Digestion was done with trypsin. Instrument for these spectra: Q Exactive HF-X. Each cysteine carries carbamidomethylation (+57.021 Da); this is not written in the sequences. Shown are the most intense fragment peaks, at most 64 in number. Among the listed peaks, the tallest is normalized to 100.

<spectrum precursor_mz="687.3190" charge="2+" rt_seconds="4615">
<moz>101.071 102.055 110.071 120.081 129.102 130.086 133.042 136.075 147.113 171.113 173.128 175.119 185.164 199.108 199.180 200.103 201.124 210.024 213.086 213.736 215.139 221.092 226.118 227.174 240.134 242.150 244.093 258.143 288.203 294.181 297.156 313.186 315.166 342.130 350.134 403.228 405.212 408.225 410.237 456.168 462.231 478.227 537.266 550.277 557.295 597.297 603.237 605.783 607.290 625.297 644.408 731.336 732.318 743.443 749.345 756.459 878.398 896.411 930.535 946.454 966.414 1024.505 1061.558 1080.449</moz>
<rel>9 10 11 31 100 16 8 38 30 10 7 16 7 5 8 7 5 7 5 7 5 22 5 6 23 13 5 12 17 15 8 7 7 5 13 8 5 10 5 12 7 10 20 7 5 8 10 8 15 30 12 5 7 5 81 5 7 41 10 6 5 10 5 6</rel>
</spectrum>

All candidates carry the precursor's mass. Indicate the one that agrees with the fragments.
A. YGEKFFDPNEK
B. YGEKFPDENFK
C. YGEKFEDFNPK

Choose B, YGEKFPDENFK. b and y ions with a match: 9 for A, 14 for B and 9 for C.

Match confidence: confident
Marked peaks: 102.055 = immonium E, 120.081 = immonium F, 129.102 = y1-H2O, 130.086 = y1-NH3, 136.075 = immonium Y, 147.113 = y1, 213.086 = int. PD, 221.092 = b2, 240.134 = int. EK-H2O, 244.093 = int. EN, 258.143 = int. EK, 294.181 = y2, 297.156 = int. GEK-H2O, 315.166 = int. GEK, 342.130 = int. PDE, 350.134 = b3, 405.212 = int. EKF, 408.225 = y3, 456.168 = int. PDEN, 462.231 = int. GEKF, 478.227 = b4, 537.266 = y4, 603.237 = int. PDENF, 605.783 = y10^2, 607.290 = b5-H2O, 625.297 = b5, 731.336 = y6-H2O, 732.318 = y6-NH3, 749.345 = y6, 878.398 = y7-H2O, 896.411 = y7, 966.414 = b8, 1024.505 = y8, 1080.449 = b9